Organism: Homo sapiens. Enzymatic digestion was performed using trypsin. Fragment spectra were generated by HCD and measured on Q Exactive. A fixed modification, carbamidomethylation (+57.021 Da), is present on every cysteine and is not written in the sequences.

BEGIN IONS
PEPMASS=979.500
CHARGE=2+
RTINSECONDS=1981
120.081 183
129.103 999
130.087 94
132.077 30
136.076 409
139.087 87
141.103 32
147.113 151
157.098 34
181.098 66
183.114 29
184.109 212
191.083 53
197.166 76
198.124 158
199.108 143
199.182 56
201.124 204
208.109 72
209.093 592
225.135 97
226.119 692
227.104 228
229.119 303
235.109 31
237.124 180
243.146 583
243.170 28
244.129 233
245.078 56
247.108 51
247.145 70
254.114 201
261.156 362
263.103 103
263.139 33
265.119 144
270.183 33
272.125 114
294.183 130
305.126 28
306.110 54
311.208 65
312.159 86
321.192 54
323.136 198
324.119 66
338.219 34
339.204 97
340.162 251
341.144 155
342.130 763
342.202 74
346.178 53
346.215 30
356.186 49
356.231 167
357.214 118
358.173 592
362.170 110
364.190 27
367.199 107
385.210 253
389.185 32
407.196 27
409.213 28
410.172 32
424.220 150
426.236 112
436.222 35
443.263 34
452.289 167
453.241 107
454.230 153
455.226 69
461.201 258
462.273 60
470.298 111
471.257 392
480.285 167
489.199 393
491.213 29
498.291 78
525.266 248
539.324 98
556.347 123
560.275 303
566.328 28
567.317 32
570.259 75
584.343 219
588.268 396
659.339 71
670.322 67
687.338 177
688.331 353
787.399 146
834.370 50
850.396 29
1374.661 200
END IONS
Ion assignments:
imm(F) 120.08
y1-H2O 129.10
y1-NH3 130.09
imm(Y) 136.08
y1 147.11
b2-H2O 225.14
b2-NH3 226.12
b2 243.15
y2-NH3 244.13
y2 261.16
int. PED-H2O 324.12
b3-H2O 340.16
b3-NH3 341.14
int. PED 342.13
int. DLL 342.20
int. VYT-H2O 346.18
int. FVV 346.22
int. KDL 357.21
b3 358.17
int. DFV 362.17
int. VYT 364.19
y3-NH3 407.20
y3 424.22
a4 443.26
b4-H2O 453.24
b4-NH3 454.23
int. KDLL 470.30
b4 471.26
int. PEDF 489.20
int. EDFV 491.21
y4 525.27
a5 556.35
b5-H2O 566.33
b5-NH3 567.32
b5 584.34
int. PEDFV 588.27
y5-H2O 670.32
int. PEDFVV 687.34
y5 688.33
y6 787.40
y11 1374.66
Top candidate: NKDLLPEDFVVYTYNK [99%]
Mods: none | Formula: C91H136N20O28 | Monoisotopic mass: 1956.9833 Da | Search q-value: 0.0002 | Organism: Homo sapiens | Residues the ladder does not order: N1-K2, P6-V10